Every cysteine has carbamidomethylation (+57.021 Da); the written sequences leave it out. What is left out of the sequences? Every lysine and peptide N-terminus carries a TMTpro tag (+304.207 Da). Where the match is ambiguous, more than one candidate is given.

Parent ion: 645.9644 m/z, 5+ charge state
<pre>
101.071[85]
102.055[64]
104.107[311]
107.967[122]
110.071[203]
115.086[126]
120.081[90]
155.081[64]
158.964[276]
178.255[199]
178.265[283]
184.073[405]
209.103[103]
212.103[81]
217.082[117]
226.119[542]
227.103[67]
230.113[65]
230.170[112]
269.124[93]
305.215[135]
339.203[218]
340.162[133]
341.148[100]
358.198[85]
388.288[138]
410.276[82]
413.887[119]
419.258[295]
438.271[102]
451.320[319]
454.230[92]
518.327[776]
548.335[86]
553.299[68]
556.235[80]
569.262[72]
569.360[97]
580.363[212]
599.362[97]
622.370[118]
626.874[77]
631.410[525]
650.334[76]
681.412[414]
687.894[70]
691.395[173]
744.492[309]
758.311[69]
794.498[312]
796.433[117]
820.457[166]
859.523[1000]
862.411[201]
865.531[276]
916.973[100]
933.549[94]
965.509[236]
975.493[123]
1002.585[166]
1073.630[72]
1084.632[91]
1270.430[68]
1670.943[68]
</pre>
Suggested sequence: NVLLDPQLVPGGGASEMAVAHALTEK
Chance of being right: 99%
Other contenders: none in contention
PTMs: only the fixed ones
Elemental formula: C130[13C]14H239N33[15N]4O43S
Calculated mass: 3224.7724 Da
Error: +4.1 ppm
Explained intensity: 64%
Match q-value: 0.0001
Protein's organism: Mus musculus
Observed mass: 3224.786 Da
Residues whose order the peaks leave open: P6-Q7, L8-V9, G11-E16, A18-V19
Labelled peaks:
101.071  Imm-Q
102.055  Imm-E
110.071  Imm-H
155.081  PG internal
209.103  AH internal
212.103  PGG internal
217.082  SE internal
226.119  PQ internal
269.124  PGGG internal
305.215  tag ion
339.203  PQL internal
340.162  PGGGA internal
341.148  DPQ internal
419.258  b1
438.271  PQLV internal
451.320  y1
454.230  LDPQ internal
518.327  b2
580.363  y2
622.370  y9++
631.410  b3
681.412  y3
687.894  y10++
744.492  b4
794.498  y4
859.523  b5
865.531  y5
916.973  y16++
965.509  y17++
1002.585  y6
1073.630  y7
1084.632  b7

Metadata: Sample species: Mus musculus. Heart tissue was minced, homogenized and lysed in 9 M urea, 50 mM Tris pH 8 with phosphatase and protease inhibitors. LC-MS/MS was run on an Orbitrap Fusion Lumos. The sample: material: heart. Protein digestion was performed with trypsin. The spectra come from Orbitrap Fusion Lumos, and fragmentation was by HCD.